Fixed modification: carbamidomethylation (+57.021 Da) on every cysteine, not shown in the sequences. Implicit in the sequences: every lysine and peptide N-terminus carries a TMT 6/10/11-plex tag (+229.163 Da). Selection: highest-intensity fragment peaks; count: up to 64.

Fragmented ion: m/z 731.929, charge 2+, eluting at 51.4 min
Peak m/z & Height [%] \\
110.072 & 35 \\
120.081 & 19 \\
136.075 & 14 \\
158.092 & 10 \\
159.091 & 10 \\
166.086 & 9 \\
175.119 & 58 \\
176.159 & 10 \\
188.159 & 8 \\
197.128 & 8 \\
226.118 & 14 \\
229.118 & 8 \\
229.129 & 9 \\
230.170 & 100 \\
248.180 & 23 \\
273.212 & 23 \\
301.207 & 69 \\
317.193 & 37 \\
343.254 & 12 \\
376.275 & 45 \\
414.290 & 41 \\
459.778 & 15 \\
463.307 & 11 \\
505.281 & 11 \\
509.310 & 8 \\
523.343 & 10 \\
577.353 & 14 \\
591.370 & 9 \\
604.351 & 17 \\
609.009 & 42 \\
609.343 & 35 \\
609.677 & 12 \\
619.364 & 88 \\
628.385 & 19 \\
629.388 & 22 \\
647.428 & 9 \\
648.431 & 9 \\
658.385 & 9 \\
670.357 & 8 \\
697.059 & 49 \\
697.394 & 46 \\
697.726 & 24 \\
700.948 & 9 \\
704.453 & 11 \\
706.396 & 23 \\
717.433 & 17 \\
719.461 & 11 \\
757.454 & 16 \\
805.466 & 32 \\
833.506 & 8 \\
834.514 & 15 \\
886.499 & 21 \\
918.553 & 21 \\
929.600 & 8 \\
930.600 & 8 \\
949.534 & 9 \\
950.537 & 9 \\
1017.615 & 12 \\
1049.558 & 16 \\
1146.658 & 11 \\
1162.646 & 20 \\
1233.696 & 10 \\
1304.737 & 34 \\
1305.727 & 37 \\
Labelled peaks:
* 175.119 = y1 +R
* 317.193 = y3 +AA
* 658.385 = y6 +IVE
* 757.454 = y7 +V
* 886.499 = y8 +E
* 1049.558 = y9 +Y
* 1162.646 = y10 +L
* 301.207 = b1 +A
* 414.290 = b2 +L
* 577.353 = b3 +Y
* 706.396 = b4 +E
* 805.466 = b5 +V
* 918.553 = b6 +I
* 1017.615 = b7 +V
* 1146.658 = b8 +E
* 158.092 = y1-NH3
* 229.129 = y2-NH3
* 273.212 = a1
* 136.075 = Imm-Y
* 230.170 = tag ion
Call: ALYEVIVEAAR - 99%
Chemical formula: C64[13C]4H112N15[15N]O19
Monoisotopic mass: 1461.8394 Da
Source protein: DUF190 domain-containing protein (DQK91_07210, A0A6P1ZK95)
Organism: Oceanidesulfovibrio marinus

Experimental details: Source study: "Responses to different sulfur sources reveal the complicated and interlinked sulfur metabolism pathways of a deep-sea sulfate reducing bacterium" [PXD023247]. Sample: Oceanidesulfovibrio marinus. enzyme=trypsin. Instrument: Q Exactive Plus, HCD.